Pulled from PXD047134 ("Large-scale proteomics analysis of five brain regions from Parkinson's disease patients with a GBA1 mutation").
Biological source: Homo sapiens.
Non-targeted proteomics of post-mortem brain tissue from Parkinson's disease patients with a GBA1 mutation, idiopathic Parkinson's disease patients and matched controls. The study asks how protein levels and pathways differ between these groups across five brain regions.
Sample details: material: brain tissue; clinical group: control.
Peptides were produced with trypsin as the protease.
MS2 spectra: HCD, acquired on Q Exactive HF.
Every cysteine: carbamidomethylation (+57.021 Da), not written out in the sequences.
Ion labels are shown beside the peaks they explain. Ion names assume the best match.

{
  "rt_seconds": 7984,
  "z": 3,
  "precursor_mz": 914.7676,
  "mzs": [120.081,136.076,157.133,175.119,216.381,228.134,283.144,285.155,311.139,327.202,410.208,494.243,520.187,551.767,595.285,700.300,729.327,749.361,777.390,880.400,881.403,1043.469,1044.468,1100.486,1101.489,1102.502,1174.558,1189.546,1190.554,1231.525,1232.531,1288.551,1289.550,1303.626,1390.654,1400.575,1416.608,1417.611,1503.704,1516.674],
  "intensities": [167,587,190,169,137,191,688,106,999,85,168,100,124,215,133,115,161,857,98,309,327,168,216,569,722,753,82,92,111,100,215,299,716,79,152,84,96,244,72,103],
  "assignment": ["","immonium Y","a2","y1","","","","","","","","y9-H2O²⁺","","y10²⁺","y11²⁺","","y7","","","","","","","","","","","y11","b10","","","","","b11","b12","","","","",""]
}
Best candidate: AIYDIDRPDMISYSPYISHSAGDR
Conf.: 90%
Modified residues: none
Formula: C120H180N32O40S
Precursor mass error: +2.0 ppm
Explained intensity: 18%
Bond coverage: 7 of 23
Protein match: Actin-binding LIM protein 2 (ABLIM2, Q6H8Q1)
Residues: 321-344
Taxon: Homo sapiens
Observed mass: 2741.281 Da
Order taken from the database: A1-M10, P15-I17, S18-D23
Probably mixed in: YFVQGMGYMPSASMTR [z=2] - b2 311.139, b3 410.208, y7 749.361, y8 880.400, y9 1043.469, y10 1100.486, y11 1231.525, y12 1288.551, y13 1416.608